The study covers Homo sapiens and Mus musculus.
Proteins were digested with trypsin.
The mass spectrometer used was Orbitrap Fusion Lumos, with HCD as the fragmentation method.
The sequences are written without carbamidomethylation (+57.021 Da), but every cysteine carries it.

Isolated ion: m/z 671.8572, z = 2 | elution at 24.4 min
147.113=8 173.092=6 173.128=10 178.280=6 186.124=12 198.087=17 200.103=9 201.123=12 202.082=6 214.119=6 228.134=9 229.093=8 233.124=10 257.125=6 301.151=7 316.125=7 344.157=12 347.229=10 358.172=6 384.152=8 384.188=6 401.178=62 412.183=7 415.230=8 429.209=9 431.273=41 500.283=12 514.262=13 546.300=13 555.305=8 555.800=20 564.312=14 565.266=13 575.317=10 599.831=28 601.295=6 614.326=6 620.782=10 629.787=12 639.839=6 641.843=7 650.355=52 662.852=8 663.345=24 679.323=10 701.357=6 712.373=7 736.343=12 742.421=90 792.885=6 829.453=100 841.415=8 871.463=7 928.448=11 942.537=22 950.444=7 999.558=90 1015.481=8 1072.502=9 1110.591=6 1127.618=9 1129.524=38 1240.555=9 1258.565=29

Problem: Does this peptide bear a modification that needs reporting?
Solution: Yes, it has carbamylation on the N-terminus.

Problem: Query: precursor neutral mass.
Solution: Take the m/z, subtract 1.00728, multiply what remains by 2, and you get 1341.700 Da.

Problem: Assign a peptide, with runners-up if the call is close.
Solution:
* [Carbamyl]-TAQGLSPVDQRK: very likely, 90%

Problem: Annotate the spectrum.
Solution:
mz,ion
147.113,y1
173.128,int(LS-CO)
198.087,b2-H2O
200.103,int(AQ)
201.123,int(LS)
257.125,int(AQG)
344.157,b3
384.152,b4-NH3
401.178,b4
415.230,y7(2+)
431.273,y3
500.283,y9(2+)
514.262,b5
546.300,y4
555.305,y10-H2O(2+)
555.800,y10-NH3(2+)
564.312,y10(2+)
599.831,y11(2+)
601.295,b6
662.852,precursor-H2O(2+)
663.345,precursor-NH3(2+)
742.421,y6
829.453,y7
942.537,y8
999.558,y9
1110.591,y10-NH3
1127.618,y10

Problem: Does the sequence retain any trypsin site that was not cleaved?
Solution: Missed sites: 1, after R11.

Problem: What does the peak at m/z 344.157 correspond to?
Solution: mz=344.157; ion=b3; description=the first 3 residues (TAQ), charge 1+

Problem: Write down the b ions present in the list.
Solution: b3, b4, b5 and b6.

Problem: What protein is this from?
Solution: E3 ubiquitin-protein ligase TRIM33 (TRIM33, Q9UPN9, Homo sapiens), residues 954 to 965; it is shared, with other genes numbering 1.